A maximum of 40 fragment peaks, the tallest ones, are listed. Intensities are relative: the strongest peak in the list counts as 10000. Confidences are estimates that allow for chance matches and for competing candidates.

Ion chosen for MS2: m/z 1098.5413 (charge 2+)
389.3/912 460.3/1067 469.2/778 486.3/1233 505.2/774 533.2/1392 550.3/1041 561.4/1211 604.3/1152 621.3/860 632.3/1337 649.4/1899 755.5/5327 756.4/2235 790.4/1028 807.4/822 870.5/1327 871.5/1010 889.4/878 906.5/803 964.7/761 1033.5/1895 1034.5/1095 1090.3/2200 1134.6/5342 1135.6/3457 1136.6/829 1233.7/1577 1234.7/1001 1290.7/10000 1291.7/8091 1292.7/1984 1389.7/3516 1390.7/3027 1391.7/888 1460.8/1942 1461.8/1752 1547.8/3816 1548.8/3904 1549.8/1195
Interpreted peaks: none made
Likeliest peptide: unidentified

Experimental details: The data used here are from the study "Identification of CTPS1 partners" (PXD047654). The specimen is from Homo sapiens. The enzyme used for digestion was trypsin. Instrument: Orbitrap Fusion (fragmentation by HCD). Fragment tolerance: 0.5 m/z.